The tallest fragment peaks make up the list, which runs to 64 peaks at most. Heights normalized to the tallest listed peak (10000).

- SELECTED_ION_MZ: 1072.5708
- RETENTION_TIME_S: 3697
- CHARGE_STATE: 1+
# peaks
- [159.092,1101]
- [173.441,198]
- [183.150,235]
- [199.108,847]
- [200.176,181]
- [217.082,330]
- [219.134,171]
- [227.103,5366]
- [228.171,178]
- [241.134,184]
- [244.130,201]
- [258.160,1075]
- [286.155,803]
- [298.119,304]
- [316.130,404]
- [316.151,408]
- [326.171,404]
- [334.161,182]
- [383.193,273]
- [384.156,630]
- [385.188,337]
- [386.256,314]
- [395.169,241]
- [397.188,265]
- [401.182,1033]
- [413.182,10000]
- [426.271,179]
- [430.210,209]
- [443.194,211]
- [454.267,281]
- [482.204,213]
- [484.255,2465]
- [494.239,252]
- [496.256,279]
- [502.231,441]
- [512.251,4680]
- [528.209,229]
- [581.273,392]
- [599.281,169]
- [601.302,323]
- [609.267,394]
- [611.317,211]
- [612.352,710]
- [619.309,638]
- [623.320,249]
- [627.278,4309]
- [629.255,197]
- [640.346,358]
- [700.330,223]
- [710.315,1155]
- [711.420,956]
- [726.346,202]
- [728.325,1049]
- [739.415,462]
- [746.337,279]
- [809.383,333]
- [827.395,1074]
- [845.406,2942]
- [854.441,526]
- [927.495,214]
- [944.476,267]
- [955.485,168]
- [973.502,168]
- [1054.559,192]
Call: KVPEWVDTV
Match confidence: confident
PTMs: none; Chemical formula: C50H77N11O15; Theoretical neutral mass: 1071.5601 Da; Error: +3.2 ppm; Intensity explained: 22%; Protein match: Small ribosomal subunit protein eS19 (RPS19, P39019); Protein's organism: Homo sapiens; Precursor neutral mass: 1071.564 Da; Order not shown by the fragments: P3-E4
What each peak is: 159.092: W immonium | 200.176: a2+ | 219.134: y2+ | 228.171: b2+ | 316.151: y3-H2O+ | 334.161: y3+ | 426.271: a4+ | 454.267: b4+ | 601.302: y5-H2O+ | 612.352: a5+ | 619.309: y5+ | 623.320: b5-NH3+ | 640.346: b5+ | 711.420: a6+ | 739.415: b6+ | 827.395: y7-H2O+ | 845.406: y7+ | 854.441: b7+ | 927.495: a8+ | 944.476: y8+ | 955.485: b8+ | 1054.559: parent-H2O+

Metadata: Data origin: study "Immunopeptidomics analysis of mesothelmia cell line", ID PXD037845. Sample organism: Homo sapiens. No digest: the peptides were measured without adding a protease. For these measurements the instrument was Orbitrap Fusion.